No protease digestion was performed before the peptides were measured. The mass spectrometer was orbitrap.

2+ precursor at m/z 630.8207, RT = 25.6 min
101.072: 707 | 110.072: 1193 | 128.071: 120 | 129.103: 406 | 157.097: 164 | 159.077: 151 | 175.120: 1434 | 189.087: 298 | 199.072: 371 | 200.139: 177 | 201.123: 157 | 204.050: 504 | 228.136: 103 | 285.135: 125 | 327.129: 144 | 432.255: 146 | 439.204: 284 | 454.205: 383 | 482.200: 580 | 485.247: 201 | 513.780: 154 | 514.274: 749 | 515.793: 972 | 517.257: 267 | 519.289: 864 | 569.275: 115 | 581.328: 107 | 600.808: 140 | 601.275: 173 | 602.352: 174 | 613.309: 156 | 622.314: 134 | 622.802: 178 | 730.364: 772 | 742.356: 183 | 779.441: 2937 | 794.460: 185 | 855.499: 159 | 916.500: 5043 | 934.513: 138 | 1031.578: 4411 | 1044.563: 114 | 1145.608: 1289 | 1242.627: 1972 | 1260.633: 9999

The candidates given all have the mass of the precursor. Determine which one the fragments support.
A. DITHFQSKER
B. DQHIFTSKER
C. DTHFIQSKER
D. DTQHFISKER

D
Matched b and y fragment ions: 5 for A, 5 for B, 6 for C and 9 for D.

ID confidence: secure
Labelled peaks:
175.120 y1
432.255 y3
519.289 y4
779.441 y6
916.500 y7
1044.563 y8
1145.608 y9
482.200 b4
742.356 b6
513.780 y8-H2O 2+
514.274 y8-NH3 2+
199.072 b2-H2O
327.129 b3-H2O
189.087 a2
454.205 a4
1260.633 parent
201.123 IS internal
285.135 HF internal
101.072 Q immonium
110.072 H immonium